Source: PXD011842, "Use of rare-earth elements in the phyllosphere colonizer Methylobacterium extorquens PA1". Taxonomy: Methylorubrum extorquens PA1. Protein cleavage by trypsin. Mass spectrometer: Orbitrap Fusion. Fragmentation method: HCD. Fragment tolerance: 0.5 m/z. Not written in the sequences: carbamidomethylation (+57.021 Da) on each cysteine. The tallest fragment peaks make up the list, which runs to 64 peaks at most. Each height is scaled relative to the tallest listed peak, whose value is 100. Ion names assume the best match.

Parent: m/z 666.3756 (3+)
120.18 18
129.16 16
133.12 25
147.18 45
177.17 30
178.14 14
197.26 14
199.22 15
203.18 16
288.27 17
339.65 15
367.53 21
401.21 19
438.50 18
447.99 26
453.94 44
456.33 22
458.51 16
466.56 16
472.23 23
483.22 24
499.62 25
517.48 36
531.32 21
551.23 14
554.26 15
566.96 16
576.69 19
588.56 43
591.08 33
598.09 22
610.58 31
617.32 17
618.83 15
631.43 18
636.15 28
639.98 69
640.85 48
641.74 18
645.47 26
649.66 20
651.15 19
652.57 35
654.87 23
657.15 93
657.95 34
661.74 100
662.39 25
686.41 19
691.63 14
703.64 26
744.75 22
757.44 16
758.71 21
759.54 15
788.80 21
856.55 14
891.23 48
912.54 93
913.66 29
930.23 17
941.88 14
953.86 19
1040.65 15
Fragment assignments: 288.27 = y2 | 401.21 = y3 | 472.23 = y4 or b5 | 636.15 = y11++ | 686.41 = y6 | 912.54 = y8 | 913.66 = y8 M+1 | 1040.65 = y9
First choice: TAVAEGVVVMQPETLALIR
Probability correct: 90%
PTMs: none; Mass error: +1.1 ppm; Share of listed intensity explained: 14%; Cleavages seen: 6 of 18; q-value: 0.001; Source protein: Cyclic pyranopterin monophosphate synthase (moaC, A0A1P8QMQ8); Protein's organism: Methylorubrum extorquens; Order not shown by the fragments: T1-V8, V9-M10, P12-E13, T14-A16, I18-R19